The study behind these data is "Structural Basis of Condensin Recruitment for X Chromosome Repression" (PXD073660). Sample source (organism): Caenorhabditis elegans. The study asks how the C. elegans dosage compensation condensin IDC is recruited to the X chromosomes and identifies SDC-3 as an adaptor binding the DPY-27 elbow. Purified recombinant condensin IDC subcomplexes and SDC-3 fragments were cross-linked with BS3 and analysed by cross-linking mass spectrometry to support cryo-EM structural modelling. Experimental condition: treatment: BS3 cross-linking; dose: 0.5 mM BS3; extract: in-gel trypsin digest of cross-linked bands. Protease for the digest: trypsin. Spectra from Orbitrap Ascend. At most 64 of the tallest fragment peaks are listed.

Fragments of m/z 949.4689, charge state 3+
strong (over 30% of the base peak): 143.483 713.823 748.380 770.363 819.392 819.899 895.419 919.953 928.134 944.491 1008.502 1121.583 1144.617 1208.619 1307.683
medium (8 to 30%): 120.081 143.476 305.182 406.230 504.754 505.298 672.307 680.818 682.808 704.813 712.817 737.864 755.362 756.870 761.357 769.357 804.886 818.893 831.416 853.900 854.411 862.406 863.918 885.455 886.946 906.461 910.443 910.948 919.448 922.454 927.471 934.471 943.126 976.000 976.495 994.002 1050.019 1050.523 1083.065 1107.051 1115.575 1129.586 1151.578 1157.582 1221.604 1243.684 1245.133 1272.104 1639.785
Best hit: EFDNKGVRDYAMIVSLLM(+15.99)NEVTSAK
How sure: strong
Modifications: oxidation on M18 | Chemical formula: C123H200N32O41S2 | Calculated monoisotopic mass: 2845.3990 Da | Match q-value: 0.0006 | Precursor neutral mass: 2845.385 Da | Order taken from the database: F2-M12, S23-K25
Ion assignments:
120.081  F immonium
305.182  y3
406.230  y4
504.754  y9++
505.298  y5
704.813  b12-H2O++
713.823  b12++
748.380  y7
761.357  b13-H2O++
770.363  b13++
819.899  b14++
831.416  y8-CH4SO
854.411  b15-H2O++
895.419  y8
906.461  y24+++
910.948  b16-H2O++
919.953  b16++
928.134  parent-CH4SO+++
976.495  b17++
1008.502  y9
1050.019  b18++
1050.523  b18++ iso1
1107.051  b19++
1121.583  y10
1144.617  y11-CH4SO
1208.619  y11
1243.684  y12-CH4SO
1307.683  y12